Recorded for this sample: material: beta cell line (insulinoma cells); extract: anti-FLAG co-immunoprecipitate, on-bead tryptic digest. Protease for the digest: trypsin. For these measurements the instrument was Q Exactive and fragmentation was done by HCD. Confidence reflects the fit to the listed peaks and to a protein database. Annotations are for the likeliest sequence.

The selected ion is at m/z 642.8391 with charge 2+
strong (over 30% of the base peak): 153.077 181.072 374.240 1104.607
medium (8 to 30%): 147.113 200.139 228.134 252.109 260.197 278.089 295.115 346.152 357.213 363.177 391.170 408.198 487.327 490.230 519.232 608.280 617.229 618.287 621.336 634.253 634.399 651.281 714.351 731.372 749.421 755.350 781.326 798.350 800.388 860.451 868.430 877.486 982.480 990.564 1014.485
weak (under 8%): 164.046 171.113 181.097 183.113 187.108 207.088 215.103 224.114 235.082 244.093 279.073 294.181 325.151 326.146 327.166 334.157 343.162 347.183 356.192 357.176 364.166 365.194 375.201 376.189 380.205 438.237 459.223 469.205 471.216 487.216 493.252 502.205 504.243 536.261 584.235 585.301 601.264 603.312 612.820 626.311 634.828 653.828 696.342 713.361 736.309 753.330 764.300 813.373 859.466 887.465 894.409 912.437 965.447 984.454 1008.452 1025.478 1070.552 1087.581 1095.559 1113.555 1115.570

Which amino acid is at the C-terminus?
K, that is, lysine.

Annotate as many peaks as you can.
147.113 y1 +K; 260.197 y2 +I; 374.240 y3 +N; 487.327 y4 +I; 634.399 y5 +F; 749.421 y6 +D; 877.486 y7 +Q; 990.564 y8 +L; 1104.607 y9 +N; 181.072 b1 +[Carbamyl]-H; 295.115 b2 +N; 408.198 b3 +L; 536.261 b4 +Q; 651.281 b5 +D; 326.146 b5^2+; 798.350 b6 +F; 1025.478 b8 +IN; 357.213 y3-NH3; 859.466 y7-H2O; 860.451 y7-NH3; 1087.581 y9-NH3; 278.089 b2-NH3; 391.170 b3-NH3; 519.232 b4-NH3; 634.253 b5-NH3; 781.326 b6-NH3; 894.409 b7-NH3; 1008.452 b8-NH3; 504.243 b8-H2O^2+; 153.077 a1; 380.205 a3; 200.139 internal-NL-CO; 228.134 internal-NL; 244.093 internal-QD; 356.192 internal-NLQ; 357.176 internal-LQD; 375.201 internal-FIN; 376.189 internal-DFI; 471.216 internal-NLQD; 490.230 internal-DFIN

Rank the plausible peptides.
- [Carbamyl]-HNLQDFINIK (probable)

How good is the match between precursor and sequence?
Taking 642.8384 as the calculated m/z, the error equals +1.1 ppm.

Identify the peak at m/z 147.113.
The ion y1 accounts for m/z 147.113: the last residue (K), charge 1+.